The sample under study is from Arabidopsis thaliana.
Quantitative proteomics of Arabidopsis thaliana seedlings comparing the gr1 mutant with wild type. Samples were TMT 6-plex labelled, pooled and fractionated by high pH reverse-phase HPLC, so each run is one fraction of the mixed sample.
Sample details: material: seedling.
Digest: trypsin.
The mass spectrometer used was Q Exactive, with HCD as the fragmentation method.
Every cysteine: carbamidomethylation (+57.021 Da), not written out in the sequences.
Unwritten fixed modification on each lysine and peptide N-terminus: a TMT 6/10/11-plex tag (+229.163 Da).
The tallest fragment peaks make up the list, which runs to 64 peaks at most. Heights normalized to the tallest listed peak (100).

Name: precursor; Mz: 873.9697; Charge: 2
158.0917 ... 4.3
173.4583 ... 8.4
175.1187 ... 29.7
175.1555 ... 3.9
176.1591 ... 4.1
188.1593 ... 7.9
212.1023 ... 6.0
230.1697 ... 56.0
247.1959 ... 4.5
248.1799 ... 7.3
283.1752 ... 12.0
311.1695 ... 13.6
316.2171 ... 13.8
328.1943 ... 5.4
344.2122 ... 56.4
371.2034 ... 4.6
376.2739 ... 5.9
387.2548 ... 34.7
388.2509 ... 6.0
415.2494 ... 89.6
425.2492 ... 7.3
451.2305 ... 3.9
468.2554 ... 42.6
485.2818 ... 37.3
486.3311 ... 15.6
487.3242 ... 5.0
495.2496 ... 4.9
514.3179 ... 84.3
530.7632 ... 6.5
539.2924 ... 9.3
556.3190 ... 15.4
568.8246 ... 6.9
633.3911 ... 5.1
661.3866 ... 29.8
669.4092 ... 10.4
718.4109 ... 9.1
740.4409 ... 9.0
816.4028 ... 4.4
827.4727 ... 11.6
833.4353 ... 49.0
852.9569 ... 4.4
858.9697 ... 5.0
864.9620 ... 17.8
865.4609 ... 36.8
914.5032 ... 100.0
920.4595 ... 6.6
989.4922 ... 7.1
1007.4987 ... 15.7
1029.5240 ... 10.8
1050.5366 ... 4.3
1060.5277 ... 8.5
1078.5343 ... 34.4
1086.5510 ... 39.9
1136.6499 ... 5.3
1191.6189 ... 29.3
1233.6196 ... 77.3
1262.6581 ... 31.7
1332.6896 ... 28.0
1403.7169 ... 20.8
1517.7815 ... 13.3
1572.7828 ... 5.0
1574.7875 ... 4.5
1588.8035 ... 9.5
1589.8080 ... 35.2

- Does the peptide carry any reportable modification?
  No reportable modification.

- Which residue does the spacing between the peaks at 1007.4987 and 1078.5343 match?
  A gap of 71.0356 fits alanine (A), residue mass 71.0371.

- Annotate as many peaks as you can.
  y1 at 175.1187, y5 at 485.2818, y6 at 556.3190, y7 at 669.4092, y8 at 740.4409, y9 at 827.4727, y10 at 914.5032, y11 at 1029.5240, y12 at 1086.5510, y13 at 1233.6196, y14 at 1332.6896, y15 at 1403.7169, b1 at 344.2122, b2 at 415.2494, b3 at 514.3179, b4 at 661.3866, b5 at 718.4109, b6 at 833.4353, b7 at 920.4595, b8 at 1007.4987, b9 at 1078.5343, b10 at 1191.6189, b11 at 1262.6581, y1-NH3 at 158.0917, y4-NH3 at 371.2034, y5-NH3 at 468.2554, y6-NH3 at 539.2924, b6-NH3 at 816.4028, b8-H2O at 989.4922, b9-H2O at 1060.5277, a1 at 316.2171, a2 at 387.2548, a4 at 633.3911, a9 at 1050.5366, prec-H2O(2+) at 864.9620, prec-NH3(2+) at 865.4609, internal PGG at 212.1023, internal PGGV at 311.1695, whole tag at 230.1697

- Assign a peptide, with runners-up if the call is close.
  * NAVFGDSSALAPGGVR | 0.99

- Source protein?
  Serine hydroxymethyltransferase 4 (SHM4, O23254), residues 374 to 389; number of other genes with the same peptide: 2.

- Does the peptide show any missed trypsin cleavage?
  No.

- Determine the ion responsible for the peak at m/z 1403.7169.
  Peak m/z 1403.7169 -> y15: the last 15 residues (AVFGDSSALAPGGVR), charge 1+.